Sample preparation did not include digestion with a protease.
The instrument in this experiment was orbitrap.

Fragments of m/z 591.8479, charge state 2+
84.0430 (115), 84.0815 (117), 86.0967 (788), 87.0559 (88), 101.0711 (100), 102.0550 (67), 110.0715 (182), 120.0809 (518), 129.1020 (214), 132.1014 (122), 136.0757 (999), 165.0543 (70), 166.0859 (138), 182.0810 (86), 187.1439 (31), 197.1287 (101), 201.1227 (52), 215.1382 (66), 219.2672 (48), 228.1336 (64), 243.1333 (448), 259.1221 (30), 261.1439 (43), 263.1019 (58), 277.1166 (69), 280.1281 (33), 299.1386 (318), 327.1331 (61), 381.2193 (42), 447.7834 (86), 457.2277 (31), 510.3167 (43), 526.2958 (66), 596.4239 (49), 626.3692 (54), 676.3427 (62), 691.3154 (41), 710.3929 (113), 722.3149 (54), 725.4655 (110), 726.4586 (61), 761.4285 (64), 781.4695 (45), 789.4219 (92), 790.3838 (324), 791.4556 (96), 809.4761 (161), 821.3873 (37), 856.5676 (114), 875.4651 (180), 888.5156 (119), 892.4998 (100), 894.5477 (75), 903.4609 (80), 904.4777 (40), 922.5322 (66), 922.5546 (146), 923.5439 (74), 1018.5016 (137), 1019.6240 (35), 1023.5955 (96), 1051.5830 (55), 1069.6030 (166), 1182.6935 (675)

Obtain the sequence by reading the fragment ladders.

The precursor ion (m/z 591.8479, charge 2+) has a neutral mass of 1181.681 Da.

y-ion series, C-terminus onward, starting at 19.018 (water plus a proton):
y1 132.1014: +113.0836 = L/I
y2 261.1439: +129.0425 = E
y ion 856.5676: +595.4237 = a gap of unknown composition
y ion 1019.6240: +163.0564 = Y
From the last y ion up to MH+: 163.06 = Y

b ions read from the N-terminal end; the starting point is a proton (1.007):
b2 327.1331: +326.1258 = a gap consistent with Y + Y
b ion 710.3929: +383.2598 = a gap of unknown composition
b ion 809.4761: +99.0832 = V
b ion 922.5546: +113.0785 = L/I
b ion 1051.5830: +129.0284 = E
The gap from the last b ion to the whole peptide (MH+, less water) is 113.09, which corresponds to L/I

Reading, N- to C-terminus: YY[383.2598 Da]VLEL (unresolved stretches are given as masses). L = Leu or Ile.

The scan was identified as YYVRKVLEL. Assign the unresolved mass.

383.2598: VRK, 383.264 by calculation
Peptide mass: 1181.681 Da (calculated).

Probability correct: 0.99
Matched peaks:
136.0757	Imm-Y
86.0967	Imm-L/I
243.1333	y2-H2O
299.1386	a2
809.4761	b6
922.5546	b7
132.1014	y1
84.0815	Imm-K-NH3
84.0430	Imm-E-H2O
856.5676	y7
710.3929	b5
791.4556	b6-H2O
1023.5955	a8
894.5477	a7
102.0550	Imm-E
526.2958	b8 2+
327.1331	b2
1051.5830	b8
781.4695	a6
510.3167	y8 2+
261.1439	y2
1019.6240	y8